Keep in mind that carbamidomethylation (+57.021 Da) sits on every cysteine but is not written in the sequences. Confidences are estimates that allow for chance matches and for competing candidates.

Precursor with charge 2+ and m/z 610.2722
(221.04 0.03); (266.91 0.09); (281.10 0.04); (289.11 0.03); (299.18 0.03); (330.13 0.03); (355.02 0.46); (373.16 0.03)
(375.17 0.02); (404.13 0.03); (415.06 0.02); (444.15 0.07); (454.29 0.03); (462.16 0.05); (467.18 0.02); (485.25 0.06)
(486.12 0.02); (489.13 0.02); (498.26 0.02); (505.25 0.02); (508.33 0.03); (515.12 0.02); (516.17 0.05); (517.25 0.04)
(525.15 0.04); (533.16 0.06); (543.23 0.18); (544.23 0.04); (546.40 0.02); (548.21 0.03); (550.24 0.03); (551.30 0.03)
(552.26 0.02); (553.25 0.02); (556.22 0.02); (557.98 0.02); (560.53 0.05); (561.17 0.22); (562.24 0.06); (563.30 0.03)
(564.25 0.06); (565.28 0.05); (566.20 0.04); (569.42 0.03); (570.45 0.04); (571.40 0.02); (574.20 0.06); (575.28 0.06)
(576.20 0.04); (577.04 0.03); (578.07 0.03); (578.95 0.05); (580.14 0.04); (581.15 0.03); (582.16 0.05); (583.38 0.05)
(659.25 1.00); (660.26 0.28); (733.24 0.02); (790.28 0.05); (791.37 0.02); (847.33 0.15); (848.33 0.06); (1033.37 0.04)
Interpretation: VSGEGMPSADGGR [0.99]
Modified residues: none
Precursor error: -0.0 ppm
Share of listed intensity explained: 59%
Protein match: Chaperone DNAJ protein (TCDM_00202, V5C2Y5)
Position in protein: 241-253
Neutral mass: 1218.530 Da
Residues the ladder does not order: V1-S2, G3-E4, P7-A9, G11-R13
Marked peaks: y3 (289.11) | y4 (404.13) | y7 (659.25) | y8 (790.28) | y9 (847.33) | y11 (1033.37) | b4 (373.16) | b6 (561.17) | b4-H2O (355.02) | b6-H2O (543.23) | a6 (533.16) | y7 isotope (660.26) | y8 isotope (791.37) | y9 isotope (848.33)

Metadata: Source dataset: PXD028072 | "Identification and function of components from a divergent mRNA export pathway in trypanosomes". This sample is of Trypanosoma cruzi Dm28c origin. The sample: strain: Dm28c; genotype: wild type. Cleaved with trypsin. Recorded on LTQ Orbitrap XL ETD. Fragments were measured at unit resolution, so match them within 0.5 m/z.